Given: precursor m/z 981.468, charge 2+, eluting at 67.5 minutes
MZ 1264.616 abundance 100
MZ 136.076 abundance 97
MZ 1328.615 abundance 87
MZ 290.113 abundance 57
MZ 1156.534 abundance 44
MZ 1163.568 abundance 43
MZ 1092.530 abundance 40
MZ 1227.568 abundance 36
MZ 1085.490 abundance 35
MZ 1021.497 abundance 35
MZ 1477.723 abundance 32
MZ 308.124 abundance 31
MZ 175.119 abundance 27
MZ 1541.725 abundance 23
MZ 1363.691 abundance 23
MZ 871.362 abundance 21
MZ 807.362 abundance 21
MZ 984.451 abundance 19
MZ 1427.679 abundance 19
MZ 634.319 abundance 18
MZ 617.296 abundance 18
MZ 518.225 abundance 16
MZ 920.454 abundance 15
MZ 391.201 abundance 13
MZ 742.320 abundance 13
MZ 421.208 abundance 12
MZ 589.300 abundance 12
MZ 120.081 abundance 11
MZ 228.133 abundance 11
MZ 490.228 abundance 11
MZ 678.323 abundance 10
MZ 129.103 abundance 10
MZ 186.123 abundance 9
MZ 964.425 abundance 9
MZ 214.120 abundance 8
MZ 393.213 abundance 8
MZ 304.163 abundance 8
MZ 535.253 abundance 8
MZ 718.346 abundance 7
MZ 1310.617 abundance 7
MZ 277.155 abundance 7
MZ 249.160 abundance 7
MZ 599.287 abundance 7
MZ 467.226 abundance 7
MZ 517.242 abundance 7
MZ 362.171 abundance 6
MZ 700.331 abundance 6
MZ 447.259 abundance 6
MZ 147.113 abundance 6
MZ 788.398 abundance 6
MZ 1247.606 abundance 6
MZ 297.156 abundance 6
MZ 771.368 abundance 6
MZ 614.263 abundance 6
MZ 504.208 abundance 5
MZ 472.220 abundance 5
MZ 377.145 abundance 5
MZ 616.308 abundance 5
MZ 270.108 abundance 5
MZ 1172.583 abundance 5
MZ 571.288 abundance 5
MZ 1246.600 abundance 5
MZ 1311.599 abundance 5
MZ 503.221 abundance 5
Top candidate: GSYLNVTAATIEQM[Oxidation]YER
Assignment confidence: 0.99
Modifications: oxidation on M14; Calculated monoisotopic mass: 1960.9200 Da; Backbone bonds with an ion: 14 of 16; Observed mass: 1960.921 Da
Marked peaks: 136.076 -> imm(Y), 175.119 -> y1, 186.123 -> int NV-CO, 214.120 -> int NV, 228.133 -> int LN, 249.160 -> int YL-CO, 277.155 -> int YL, 290.113 -> b3-H2O, 304.163 -> y2, 308.124 -> b3, 391.201 -> int YLN, 393.213 -> a4, 421.208 -> b4, 467.226 -> y3, 517.242 -> b5-H2O, 518.225 -> b5-NH3, 535.253 -> b5, 614.263 -> y4, 616.308 -> b6-H2O, 617.296 -> b6-NH3, 634.319 -> b6, 678.323 -> y5-CH4SO, 718.346 -> b7-NH3, 742.320 -> y5, 771.368 -> y13++, 788.398 -> b8-H2O, 807.362 -> y6-CH4SO, 871.362 -> y6, 920.454 -> y7-CH4SO, 984.451 -> y7, 1021.497 -> y8-CH4SO, 1085.490 -> y8, 1092.530 -> y9-CH4SO, 1156.534 -> y9, 1163.568 -> y10-CH4SO, 1227.568 -> y10, 1264.616 -> y11-CH4SO, 1310.617 -> y11-H2O, 1311.599 -> y11-NH3, 1328.615 -> y11, 1363.691 -> y12-CH4SO, 1427.679 -> y12, 1477.723 -> y13-CH4SO, 1541.725 -> y13

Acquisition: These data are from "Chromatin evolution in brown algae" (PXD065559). Recorded for this sample: organism: Undaria pinnatifida; medium: Provasoli enriched seawater; extract: acid-extracted histones, in-gel trypsin digest; method: Orbitrap Astral, data-dependent acquisition. Digestion of the proteins employed trypsin. How were the ions fragmented? By HCD.